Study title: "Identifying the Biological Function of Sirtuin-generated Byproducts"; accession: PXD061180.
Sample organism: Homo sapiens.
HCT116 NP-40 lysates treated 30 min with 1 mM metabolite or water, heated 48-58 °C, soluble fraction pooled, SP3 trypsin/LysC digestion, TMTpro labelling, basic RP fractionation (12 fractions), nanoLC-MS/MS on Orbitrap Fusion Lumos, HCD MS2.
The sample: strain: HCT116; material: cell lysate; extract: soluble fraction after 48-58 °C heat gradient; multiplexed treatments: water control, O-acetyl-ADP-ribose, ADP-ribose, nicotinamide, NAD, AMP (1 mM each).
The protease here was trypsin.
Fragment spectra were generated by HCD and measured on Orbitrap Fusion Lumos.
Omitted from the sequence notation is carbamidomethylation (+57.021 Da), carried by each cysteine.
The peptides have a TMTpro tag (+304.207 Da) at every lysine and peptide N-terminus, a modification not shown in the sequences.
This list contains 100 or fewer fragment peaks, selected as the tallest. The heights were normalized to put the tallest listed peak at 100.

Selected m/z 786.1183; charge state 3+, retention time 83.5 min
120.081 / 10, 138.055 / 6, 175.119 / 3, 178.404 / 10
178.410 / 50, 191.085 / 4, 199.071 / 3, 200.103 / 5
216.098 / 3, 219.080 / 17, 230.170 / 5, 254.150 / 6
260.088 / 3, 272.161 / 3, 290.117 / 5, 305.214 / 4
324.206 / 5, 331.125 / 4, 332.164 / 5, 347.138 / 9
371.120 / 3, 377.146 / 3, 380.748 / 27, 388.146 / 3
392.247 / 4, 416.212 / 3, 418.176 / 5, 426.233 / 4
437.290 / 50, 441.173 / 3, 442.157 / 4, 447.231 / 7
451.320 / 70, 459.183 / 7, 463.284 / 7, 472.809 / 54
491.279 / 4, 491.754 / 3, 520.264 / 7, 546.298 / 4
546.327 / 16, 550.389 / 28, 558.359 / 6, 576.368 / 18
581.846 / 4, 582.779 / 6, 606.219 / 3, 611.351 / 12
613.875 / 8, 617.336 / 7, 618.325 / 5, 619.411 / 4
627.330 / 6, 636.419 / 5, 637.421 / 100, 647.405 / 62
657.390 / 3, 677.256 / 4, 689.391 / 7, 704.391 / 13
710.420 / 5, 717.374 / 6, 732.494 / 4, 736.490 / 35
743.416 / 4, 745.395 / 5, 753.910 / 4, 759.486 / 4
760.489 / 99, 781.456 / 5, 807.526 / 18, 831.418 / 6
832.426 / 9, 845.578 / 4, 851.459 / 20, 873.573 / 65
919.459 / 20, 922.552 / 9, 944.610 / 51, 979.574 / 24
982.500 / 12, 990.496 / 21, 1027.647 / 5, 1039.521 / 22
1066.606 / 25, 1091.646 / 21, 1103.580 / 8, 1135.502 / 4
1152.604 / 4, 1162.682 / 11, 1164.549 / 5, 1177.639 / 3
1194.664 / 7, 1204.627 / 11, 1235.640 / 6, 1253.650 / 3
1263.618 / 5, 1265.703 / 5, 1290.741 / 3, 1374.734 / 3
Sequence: SALALLAM(ox)AQSGDAVSVK
Confidence: almost certain
Next best: none
Chemical formula: C90[13C]14H180N22[15N]4O32S | Explained intensity: 57% | Bonds covered: 17 of 17 | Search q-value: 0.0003 | From protein: Glutamine and serine-rich protein 1 (QSER1, Q2KHR3) | Position in protein: 1041-1058 | Species: Homo sapiens | Measured neutral mass: 2355.333 Da
Annotation: 191.085 int AM(ox)-28, 200.103 int AQ, 216.098 int QS, 219.080 int AM(ox), 260.088 int SGD, 290.117 int AM(ox)A, 305.214 intact tag, 331.125 int SGDA, 332.164 int LAM(ox), 347.138 int M(ox)AQ, 388.146 int QSGD, 392.247 b1, 418.176 int AM(ox)AQ, 451.320 y1, 463.284 b2, 550.389 y2, 558.359 b3-18, 576.368 b3, 619.411 y3-18, 637.421 y3, 647.405 b4, 732.494 a5, 736.490 y4, 760.489 b5, 807.526 y5, 845.578 a6, 873.573 b6, 922.552 y6, 944.610 b7, 979.574 y7, 1027.647 b8-64, 1066.606 y8, 1091.646 b8, 1162.682 b9, 1177.639 y9-17, 1194.664 y9, 1265.703 y10, 1290.741 b10
Likely interfering peptide: DAPEGGFDAVLQAAVCK, charge 3, m/z 786.09; its peaks: 491.279 b2, 611.351 y2, 710.420 y3, 717.374 b4, 781.456 y4, 831.418 b6, 1164.549 b9, 1263.618 b10